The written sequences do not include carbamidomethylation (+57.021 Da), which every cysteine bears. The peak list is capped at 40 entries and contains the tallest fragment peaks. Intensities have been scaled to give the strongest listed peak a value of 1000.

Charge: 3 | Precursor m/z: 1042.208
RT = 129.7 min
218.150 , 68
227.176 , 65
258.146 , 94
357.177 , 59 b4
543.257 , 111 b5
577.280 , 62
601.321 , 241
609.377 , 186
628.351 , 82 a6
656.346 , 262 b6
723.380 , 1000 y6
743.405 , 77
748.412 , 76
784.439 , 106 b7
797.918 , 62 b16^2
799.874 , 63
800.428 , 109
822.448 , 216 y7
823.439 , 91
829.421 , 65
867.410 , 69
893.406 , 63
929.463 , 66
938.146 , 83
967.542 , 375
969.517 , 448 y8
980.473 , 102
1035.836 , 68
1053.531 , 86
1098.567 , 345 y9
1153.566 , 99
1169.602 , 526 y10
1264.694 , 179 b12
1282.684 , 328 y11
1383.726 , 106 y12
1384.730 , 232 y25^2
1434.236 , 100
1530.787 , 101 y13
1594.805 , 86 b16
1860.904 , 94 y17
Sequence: LGADWIKPGNLVSN[+0.9840]GAFTLAEFVPNDHIK [likely, 75%]; or LGADWIKPGN[+0.9840]LVSNGAFTLAEFVPNDHIK [long shot, 5%]
Measured neutral mass: 3123.602 Da

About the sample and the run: Protease used: trypsin. Analysis was carried out on Q Exactive.